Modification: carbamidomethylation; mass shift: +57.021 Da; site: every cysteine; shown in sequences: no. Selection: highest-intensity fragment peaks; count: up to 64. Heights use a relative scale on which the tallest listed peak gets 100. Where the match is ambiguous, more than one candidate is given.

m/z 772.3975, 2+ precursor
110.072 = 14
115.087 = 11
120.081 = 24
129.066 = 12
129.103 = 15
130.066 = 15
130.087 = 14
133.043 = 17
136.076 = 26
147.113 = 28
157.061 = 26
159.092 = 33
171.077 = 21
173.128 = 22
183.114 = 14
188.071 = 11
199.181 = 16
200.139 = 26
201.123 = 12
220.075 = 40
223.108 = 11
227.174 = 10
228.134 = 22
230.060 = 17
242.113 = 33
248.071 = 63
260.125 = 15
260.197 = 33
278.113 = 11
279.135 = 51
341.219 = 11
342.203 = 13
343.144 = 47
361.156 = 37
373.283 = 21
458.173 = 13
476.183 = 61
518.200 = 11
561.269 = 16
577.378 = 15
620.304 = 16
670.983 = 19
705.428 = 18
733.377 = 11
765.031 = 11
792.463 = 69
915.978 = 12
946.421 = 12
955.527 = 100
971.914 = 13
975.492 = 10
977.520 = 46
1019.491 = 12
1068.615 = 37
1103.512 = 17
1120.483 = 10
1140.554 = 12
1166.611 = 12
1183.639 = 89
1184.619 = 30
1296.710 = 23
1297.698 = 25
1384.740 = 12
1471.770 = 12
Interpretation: CSLDLYSQGFLLK, probability 99%
Formula: C70H110N16O21S; Calculated mass: 1542.7752 Da; Cleavages seen: 10 of 12; From protein: Superkiller protein 3 (SKI3, P17883); Residues: 817-829; Taxon: Saccharomyces cerevisiae; Stretches of unproven order: C1-S2, G9-F10
Peaks accounted for:
mz,ion
120.081,imm(F)
129.103,y1-H2O
130.087,y1-NH3
133.043,a1
136.076,imm(Y)
147.113,y1
173.128,int. SL-CO
183.114,int. SL-H2O
199.181,int. LL-CO
201.123,int. SL
220.075,a2
227.174,int. LL
230.060,b2-H2O
248.071,b2
260.197,y2
342.203,int. LDL
343.144,b3-H2O
361.156,b3
373.283,y3
458.173,b4-H2O
476.183,b4
577.378,y5
705.428,y6
792.463,y7
955.527,y8
1068.615,y9
1166.611,y10-NH3
1183.639,y10
1296.710,y11

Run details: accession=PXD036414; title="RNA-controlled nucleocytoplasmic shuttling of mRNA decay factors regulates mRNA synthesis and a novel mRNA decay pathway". The sample was taken from Saccharomyces cerevisiae. Experimental condition: treatment: anti-FLAG pull-down (bait Xrn1-FLAG); extract: SDS-PAGE in-gel tryptic digest. Digestion: trypsin. For these measurements the instrument was Q Exactive and fragmentation was done by HCD.